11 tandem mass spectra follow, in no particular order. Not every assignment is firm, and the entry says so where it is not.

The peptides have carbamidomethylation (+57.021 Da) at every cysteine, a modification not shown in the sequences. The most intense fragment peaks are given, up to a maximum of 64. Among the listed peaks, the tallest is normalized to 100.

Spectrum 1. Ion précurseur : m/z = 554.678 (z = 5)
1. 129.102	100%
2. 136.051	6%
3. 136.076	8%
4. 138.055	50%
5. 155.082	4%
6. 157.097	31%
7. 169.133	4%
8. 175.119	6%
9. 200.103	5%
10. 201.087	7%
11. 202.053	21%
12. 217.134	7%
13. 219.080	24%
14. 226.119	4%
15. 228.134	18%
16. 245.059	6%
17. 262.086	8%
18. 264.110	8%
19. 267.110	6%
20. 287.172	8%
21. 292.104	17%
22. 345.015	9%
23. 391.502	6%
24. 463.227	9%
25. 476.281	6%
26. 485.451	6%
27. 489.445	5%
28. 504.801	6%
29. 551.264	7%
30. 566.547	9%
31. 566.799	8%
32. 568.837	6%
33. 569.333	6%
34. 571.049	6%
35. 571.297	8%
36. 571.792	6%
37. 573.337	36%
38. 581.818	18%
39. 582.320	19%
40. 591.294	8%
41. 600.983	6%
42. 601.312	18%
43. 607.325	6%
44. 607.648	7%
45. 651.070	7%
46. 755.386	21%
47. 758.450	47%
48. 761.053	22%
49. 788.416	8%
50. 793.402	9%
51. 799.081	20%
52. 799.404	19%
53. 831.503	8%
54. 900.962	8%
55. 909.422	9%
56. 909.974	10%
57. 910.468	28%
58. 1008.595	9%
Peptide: GVAM[Oxidation]NPVEHP[Oxidation]FGGGNHQHIGKPSTIR [long shot]; else GVAM[Oxidation]NPVEHPFGGGNH[Oxidation]QHIGKPSTIR [long shot]
Neutral mass: 2768.354 Da
Peak annotations for the first candidate: 129.10 a2, 157.10 b2, 175.12 y1, 219.08 internal AM[Oxidation], 228.13 b3, 262.09 internal M[Oxidation]N, 267.11 internal EH, 287.17 y5 2+, 463.23 internal PVEH, 476.28 y4, 504.80 y9 2+, 568.84 y10 2+, 569.33 y10 2+ isotope, 573.34 y5, 758.45 y7, 761.05 y21 3+, 799.08 y22 3+, 900.96 y17-H2O 2+, 909.97 y17 2+, 1008.60 y9

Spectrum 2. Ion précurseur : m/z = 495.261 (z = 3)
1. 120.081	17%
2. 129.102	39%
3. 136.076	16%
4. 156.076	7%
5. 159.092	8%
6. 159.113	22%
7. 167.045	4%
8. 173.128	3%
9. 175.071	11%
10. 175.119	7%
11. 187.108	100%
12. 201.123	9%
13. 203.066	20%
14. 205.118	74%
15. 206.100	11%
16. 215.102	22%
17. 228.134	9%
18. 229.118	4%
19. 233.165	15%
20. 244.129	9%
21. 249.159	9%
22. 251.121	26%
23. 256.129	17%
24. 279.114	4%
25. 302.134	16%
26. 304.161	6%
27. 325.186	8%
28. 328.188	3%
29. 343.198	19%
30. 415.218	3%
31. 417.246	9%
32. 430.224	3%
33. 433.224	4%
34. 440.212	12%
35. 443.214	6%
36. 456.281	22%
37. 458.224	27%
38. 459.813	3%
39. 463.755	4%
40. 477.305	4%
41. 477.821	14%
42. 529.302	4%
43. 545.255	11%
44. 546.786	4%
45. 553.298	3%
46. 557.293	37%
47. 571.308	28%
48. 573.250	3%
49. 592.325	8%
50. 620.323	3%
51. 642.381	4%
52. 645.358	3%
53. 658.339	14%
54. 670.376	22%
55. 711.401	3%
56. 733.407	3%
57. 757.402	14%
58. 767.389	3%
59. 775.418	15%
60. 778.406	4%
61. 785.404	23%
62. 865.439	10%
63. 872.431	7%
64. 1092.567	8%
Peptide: MFIGGLSWDTTKK [likely]
Neutral mass: 1482.761 Da
Peak annotations: 120.08 imm(F), 129.10 y1-H2O, 159.09 imm(W), 251.12 a2, 279.11 b2, 433.22 y7 2+, 477.31 y4, 546.79 y10 2+, 592.33 y5, 778.41 y6, 865.44 y7, 1092.57 y10

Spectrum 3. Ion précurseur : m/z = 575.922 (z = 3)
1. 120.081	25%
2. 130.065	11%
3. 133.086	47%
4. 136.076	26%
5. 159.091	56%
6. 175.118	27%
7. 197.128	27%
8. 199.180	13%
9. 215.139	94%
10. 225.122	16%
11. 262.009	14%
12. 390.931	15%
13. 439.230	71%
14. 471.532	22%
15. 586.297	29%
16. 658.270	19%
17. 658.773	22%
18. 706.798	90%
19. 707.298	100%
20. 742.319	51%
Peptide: ELAPYDENWFYTR + a sodium ion in place of a proton (+21.982 Da) (site open) [very likely]
Organism: Homo sapiens; Neutral mass: 1724.744 Da
Peak annotations: 120.08 imm(F), 136.08 imm(Y), 159.09 imm(W), 175.12 y1, 215.14 a2, 225.12 b2-H2O, 439.23 y3, 471.53 y10 3+, 586.30 y4, 658.27 y9 2+, 658.77 y9 2+ isotope, 706.80 y10 2+, 707.30 y10 2+ isotope, 742.32 y11 2+

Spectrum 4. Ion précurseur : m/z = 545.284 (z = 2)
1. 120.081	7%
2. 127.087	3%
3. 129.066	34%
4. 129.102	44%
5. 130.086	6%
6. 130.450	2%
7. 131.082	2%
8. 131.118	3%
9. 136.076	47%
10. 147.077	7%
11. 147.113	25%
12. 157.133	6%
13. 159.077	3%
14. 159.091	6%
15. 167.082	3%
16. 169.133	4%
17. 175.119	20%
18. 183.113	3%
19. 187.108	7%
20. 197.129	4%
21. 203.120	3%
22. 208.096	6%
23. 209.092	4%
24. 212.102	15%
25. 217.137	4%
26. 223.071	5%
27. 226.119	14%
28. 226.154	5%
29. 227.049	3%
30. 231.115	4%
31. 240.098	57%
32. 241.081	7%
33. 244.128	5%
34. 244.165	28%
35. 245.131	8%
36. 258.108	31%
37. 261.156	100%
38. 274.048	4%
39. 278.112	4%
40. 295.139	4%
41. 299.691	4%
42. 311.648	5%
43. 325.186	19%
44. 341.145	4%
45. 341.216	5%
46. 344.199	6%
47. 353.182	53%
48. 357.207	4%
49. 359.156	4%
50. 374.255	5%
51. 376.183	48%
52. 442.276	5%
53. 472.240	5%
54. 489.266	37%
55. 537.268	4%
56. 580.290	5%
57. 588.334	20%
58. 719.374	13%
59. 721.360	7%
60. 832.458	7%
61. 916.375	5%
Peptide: EQIMVLN[Deamidated]NK [very likely]
Modified residues: deamidation on N7; Organism: Homo sapiens; Neutral mass: 1088.553 Da
Peak annotations: 129.10 y1-H2O, 130.09 y1-NH3, 147.11 y1, 203.12 internal MV-CO, 217.14 internal IM-CO, 231.12 internal MV, 240.10 b2-H2O, 241.08 b2-NH3, 244.13 y2-NH3, 245.13 internal IM, 258.11 b2, 261.16 y2, 344.20 internal IMV, 353.18 b3-H2O, 359.16 y3-NH3, 376.18 y3, 472.24 y4-NH3, 489.27 y4, 588.33 y5, 719.37 y6, 832.46 y7

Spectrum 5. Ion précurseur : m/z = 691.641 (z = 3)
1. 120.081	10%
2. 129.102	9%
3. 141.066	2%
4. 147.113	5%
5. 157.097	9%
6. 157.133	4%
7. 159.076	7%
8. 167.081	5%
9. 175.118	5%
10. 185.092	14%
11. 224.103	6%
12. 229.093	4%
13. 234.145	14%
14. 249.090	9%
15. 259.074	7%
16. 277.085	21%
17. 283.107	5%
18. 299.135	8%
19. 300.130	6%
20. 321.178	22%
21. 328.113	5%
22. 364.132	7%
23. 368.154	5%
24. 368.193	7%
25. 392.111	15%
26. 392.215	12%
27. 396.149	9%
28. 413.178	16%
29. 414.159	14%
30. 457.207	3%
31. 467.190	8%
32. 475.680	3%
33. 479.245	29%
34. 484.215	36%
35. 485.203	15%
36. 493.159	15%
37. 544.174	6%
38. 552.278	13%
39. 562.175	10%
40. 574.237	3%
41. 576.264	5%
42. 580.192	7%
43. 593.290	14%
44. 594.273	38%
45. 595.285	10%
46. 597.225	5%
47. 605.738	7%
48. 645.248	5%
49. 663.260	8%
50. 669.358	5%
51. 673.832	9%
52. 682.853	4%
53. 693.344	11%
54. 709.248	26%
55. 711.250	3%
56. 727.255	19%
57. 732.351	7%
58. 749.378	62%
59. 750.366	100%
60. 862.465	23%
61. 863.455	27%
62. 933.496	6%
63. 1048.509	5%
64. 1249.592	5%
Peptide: M[Oxidation]EDTSFPSGGNAIGVN[Deamidated]SASSK [likely]; else M[Oxidation]EDTSFPSGGN[Deamidated]AIGVNSASSK [long shot]
Organism: Homo sapiens; Neutral mass: 2071.901 Da
Peak annotations for the first candidate: 120.08 imm(F), 129.10 y1-H2O, 141.07 internal SA-H2O, 147.11 y1, 157.10 internal GV, 159.08 internal SA, 167.08 internal PS-H2O, 185.09 internal PS, 229.09 internal GGN, 234.15 y2, 249.09 a2, 259.07 b2-H2O, 277.09 b2, 299.14 internal PSGG, 300.13 internal GGNA, 321.18 y3, 328.11 b3-CH4SO, 392.11 b3, 392.22 y4, 413.18 internal PSGGN, 479.25 y5, 484.22 internal PSGGNA, 493.16 b4, 562.18 b5-H2O, 576.26 y6-H2O, 580.19 b5, 594.27 y6, 663.26 b6-CH4SO, 673.83 y15 2+, 693.34 y7, 709.25 b6-H2O, 727.26 b6, 732.35 y8-H2O, 750.37 y8, 863.46 y9, 1048.51 y11, 1249.59 y14

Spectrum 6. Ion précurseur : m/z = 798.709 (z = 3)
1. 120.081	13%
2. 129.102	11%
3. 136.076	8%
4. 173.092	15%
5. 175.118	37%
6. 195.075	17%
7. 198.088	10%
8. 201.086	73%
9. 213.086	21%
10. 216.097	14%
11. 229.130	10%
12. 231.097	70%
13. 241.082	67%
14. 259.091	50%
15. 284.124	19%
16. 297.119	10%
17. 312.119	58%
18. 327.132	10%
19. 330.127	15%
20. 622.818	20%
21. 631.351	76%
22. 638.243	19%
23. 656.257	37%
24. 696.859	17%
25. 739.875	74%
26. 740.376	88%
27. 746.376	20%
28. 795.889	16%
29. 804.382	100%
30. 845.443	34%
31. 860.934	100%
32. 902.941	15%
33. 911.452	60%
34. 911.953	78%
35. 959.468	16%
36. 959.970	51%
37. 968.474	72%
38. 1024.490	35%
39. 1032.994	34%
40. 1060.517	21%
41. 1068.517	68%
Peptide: EEAENTLQ[Deamidated]SFRQDVDNASLAR [near certain]
Modified residues: deamidation on Q8; Organism: Homo sapiens; Neutral mass: 2393.105 Da
Peak annotations: 120.08 imm(F), 173.09 internal EA-CO, 175.12 y1, 198.09 internal NT-H2O, 201.09 internal EA, 216.10 internal NT, 229.13 y2-NH3, 231.10 a2, 241.08 b2-H2O, 259.09 b2, 312.12 b3-H2O, 330.13 b3, 622.82 y11 2+, 631.35 y6, 739.88 y13 2+, 740.38 y13 2+ isotope, 746.38 y7, 804.38 y14 2+, 845.44 y8, 860.93 y15 2+, 902.94 y16-NH3 2+, 911.45 y16 2+, 911.95 y16 2+ isotope, 959.47 y17-H2O 2+, 959.97 y17-NH3 2+, 968.47 y17 2+, 1024.49 y18-NH3 2+, 1032.99 y18 2+, 1068.52 y19 2+

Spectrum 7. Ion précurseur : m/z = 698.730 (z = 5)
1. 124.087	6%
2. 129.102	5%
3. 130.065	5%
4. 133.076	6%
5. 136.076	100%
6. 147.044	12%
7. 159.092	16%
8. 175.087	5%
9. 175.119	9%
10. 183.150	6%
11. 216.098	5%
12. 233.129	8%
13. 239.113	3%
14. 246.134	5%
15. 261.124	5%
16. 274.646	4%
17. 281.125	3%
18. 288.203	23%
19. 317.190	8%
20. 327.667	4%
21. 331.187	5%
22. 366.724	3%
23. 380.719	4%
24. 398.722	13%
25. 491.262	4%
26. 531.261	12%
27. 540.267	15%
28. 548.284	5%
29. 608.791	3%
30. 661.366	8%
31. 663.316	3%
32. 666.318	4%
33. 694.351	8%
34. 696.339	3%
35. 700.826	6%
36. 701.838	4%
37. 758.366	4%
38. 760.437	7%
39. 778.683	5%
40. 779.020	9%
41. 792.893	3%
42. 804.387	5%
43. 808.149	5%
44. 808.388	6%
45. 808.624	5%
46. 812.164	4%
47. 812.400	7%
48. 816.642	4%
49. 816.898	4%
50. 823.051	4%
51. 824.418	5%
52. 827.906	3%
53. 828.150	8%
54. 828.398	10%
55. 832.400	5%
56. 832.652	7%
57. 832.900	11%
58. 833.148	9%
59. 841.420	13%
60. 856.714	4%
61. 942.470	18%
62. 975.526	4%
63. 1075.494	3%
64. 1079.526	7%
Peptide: YPIEHGIITNW[Oxidation]DDM[Oxidation]EKIWHHTFYNELR [long shot]
Neutral mass: 3488.614 Da
Peak annotations: 136.08 imm(Y), 159.09 imm(W), 175.12 y1, 216.10 internal TN, 233.13 a2, 239.11 internal HT, 261.12 b2, 288.20 y2, 531.26 y8-H2O 2+, 540.27 y8 2+, 608.79 y9 2+, 694.35 y5, 701.84 y10 2+, 841.42 y6, 942.47 y7, 1075.49 y16 2+, 1079.53 y8

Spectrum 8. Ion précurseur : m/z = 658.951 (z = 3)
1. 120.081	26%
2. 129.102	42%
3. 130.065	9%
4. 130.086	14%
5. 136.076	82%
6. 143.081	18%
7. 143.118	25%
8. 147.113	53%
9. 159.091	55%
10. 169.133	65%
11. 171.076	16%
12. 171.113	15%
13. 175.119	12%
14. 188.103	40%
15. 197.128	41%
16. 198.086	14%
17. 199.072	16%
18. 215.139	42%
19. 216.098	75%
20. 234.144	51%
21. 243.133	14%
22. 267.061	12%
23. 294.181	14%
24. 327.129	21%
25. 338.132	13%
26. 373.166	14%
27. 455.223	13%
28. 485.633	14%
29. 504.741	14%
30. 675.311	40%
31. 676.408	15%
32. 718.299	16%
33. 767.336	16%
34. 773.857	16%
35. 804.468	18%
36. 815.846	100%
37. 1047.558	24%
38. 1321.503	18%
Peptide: NTEPVLDSDGSYFMYSK + a sodium ion in place of a proton (+21.982 Da) (site open) [toss-up]
Neutral mass: 1973.831 Da
Peak annotations: 120.08 imm(F), 129.10 y1-H2O, 130.09 y1-NH3, 136.08 imm(Y), 147.11 y1, 169.13 internal PV-CO, 188.10 a2, 197.13 internal PV, 198.09 b2-H2O, 199.07 b2-NH3, 216.10 b2, 234.14 y2, 327.13 b3-H2O, 338.13 internal LD[Cation:Na]S, 675.31 y5, 767.34 y13 2+, 815.85 y14 2+, 1321.50 y11

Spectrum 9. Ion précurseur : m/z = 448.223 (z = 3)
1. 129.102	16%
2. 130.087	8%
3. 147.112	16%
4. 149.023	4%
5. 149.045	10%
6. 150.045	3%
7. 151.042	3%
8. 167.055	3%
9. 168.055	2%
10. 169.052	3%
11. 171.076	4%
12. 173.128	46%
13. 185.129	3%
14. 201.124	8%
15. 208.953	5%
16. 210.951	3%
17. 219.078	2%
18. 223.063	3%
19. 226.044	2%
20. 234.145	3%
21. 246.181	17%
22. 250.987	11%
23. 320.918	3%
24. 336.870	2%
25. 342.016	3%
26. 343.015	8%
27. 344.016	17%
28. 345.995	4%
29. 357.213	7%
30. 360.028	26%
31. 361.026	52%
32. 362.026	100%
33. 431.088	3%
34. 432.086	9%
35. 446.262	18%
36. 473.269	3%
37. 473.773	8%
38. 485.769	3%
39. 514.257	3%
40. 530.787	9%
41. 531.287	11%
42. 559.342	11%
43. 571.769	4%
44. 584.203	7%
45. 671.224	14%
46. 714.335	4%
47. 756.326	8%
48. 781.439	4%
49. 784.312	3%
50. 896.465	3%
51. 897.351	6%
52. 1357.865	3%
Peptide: SLDMDSIIAEVK and a sodium ion in place of a proton (+21.982 Da), position not fixed by the fragments [very likely]
Organism: Homo sapiens; Neutral mass: 1341.647 Da
Peak annotations: 129.10 y1-H2O, 130.09 y1-NH3, 147.11 y1, 173.13 a2, 201.12 b2, 246.18 y2, 357.21 y3-H2O, 446.26 y4, 514.26 y9 2+, 559.34 y5, 571.77 y10 2+, 584.20 b5, 671.22 b6, 784.31 b7, 896.47 y8

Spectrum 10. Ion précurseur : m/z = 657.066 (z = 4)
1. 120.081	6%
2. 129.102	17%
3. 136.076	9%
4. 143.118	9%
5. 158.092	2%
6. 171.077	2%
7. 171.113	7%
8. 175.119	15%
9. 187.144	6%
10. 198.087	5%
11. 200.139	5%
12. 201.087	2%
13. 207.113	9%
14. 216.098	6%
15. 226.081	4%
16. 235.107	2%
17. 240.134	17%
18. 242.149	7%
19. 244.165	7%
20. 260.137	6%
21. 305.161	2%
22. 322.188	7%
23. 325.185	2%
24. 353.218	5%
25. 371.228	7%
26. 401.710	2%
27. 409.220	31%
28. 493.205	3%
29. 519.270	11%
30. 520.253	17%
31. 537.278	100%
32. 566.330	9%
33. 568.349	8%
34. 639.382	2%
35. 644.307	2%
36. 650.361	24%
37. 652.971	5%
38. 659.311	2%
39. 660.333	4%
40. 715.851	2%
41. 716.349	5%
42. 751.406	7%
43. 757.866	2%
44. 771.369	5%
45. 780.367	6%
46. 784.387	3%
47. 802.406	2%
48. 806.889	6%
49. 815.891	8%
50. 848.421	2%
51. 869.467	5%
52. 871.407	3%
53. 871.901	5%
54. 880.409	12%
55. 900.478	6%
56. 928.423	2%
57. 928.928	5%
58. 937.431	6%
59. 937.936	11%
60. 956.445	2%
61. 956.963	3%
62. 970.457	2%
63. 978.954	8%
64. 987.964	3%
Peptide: EKLQEEM[Oxidation]LQREEAEN[Deamidated]TLQSFR [long shot]
Neutral mass: 2624.235 Da
Peak annotations: 120.08 imm(F), 158.09 y1-NH3, 175.12 y1, 198.09 internal QS-H2O, 201.09 internal EA, 207.11 internal SF-CO, 216.10 internal QS, 235.11 internal SF, 240.13 b2-H2O, 242.15 internal LQ, 260.14 y4-H2O 2+, 305.16 y2-NH3, 322.19 y2, 353.22 b3-H2O, 371.23 b3, 409.22 y3, 519.27 y4-H2O, 520.25 y4-NH3, 537.28 y4, 650.36 y5, 659.31 b16 3+, 715.85 b11 2+, 751.41 y6, 771.37 b12-H2O 2+, 780.37 b12 2+, 806.89 b13-H2O 2+, 815.89 b13 2+, 848.42 y7-H2O, 871.41 b14-H2O 2+, 871.90 b14-NH3 2+, 880.41 b14 2+, 928.93 b15-H2O 2+, 937.94 b15 2+

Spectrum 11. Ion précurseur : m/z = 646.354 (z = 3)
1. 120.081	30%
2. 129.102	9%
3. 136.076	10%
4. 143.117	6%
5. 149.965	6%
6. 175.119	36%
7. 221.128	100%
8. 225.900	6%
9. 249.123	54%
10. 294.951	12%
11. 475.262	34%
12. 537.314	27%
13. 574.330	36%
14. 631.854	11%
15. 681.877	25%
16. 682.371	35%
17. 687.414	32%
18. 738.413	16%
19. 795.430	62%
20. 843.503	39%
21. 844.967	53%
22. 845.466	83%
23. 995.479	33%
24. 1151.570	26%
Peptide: TFVNITPAEVGVLVGKDR with a sodium ion in place of a proton (+21.982 Da); the site is not settled [very likely]
Organism: Homo sapiens; Neutral mass: 1936.040 Da
Peak annotations: 120.08 imm(F), 175.12 y1, 221.13 a2, 249.12 b2, 475.26 y4, 574.33 y5, 681.88 y13 2+, 687.41 y6, 738.41 y14 2+, 795.43 y15 2+, 843.50 y8, 844.97 y16 2+, 845.47 y16 2+ isotope, 995.48 b9, 1151.57 b11

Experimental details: The material is from Homo sapiens. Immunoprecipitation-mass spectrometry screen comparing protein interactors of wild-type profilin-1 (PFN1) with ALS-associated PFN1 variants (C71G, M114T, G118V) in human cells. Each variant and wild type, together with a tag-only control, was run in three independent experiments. Proteolysis: trypsin. Precursors were fragmented using HCD; instrument: Q Exactive.